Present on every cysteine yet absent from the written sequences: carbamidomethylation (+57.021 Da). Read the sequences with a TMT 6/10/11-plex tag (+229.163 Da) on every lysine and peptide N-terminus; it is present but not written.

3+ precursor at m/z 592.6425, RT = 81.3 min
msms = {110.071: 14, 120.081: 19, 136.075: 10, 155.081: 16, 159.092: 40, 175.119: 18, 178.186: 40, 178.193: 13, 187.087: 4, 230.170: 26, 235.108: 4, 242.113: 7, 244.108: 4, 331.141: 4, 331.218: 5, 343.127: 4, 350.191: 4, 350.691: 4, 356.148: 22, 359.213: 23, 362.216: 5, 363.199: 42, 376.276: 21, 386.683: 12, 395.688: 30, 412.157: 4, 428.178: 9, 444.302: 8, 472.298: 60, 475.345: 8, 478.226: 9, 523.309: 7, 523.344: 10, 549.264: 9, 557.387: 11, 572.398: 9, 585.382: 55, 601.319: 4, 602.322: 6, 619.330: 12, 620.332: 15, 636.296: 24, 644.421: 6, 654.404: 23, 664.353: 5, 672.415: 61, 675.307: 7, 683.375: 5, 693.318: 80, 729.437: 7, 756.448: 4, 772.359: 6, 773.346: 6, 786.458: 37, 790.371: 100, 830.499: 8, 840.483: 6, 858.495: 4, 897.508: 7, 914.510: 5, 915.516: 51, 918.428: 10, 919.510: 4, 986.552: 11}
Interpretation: ELISWGAPGSADSTR 0.99
Mods: only the fixed ones
Chemical formula: C74[13C]4H123N20[15N]O26
Precursor mass error: +0.2 ppm
Explained intensity: 72%
Bonds covered: 13 of 14
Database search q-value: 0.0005
Protein: Antigen peptide transporter 1 (TAP1, Q03518)
Position in protein: 115-129
Organism: Homo sapiens
Stretches of unproven order: S13-T14
Annotated peaks: 175.12 (y1 +R) | 363.20 (y3 +ST) | 478.23 (y4 +D) | 549.26 (y5 +A) | 636.30 (y6 +S) | 693.32 (y7 +G) | 790.37 (y8 +P) | 395.69 (y8²⁺) | 918.43 (y10 +GA) | 359.21 (b1 +E) | 472.30 (b2 +L) | 585.38 (b3 +I) | 672.42 (b4 +S) | 858.50 (b5 +W) | 915.52 (b6 +G) | 986.55 (b7 +A) | 675.31 (y7-H2O) | 772.36 (y8-H2O) | 773.35 (y8-NH3) | 386.68 (y8-H2O²⁺) | 654.40 (b4-H2O) | 840.48 (b5-H2O) | 897.51 (b6-H2O) | 331.22 (a1) | 444.30 (a2) | 557.39 (a3) | 644.42 (a4) | 830.50 (a5) | 155.08 (int PG) | 242.11 (int PGS) | 244.11 (int WG) | 331.14 (int SWG) | 428.18 (int PGSAD) | 159.09 (imm W) | 230.17 (intact tag)

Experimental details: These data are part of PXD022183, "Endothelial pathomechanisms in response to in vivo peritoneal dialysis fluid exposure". The sample was sourced from Homo sapiens. Peptides were generated by digestion with trypsin. Instrument and fragmentation method: Q Exactive, HCD.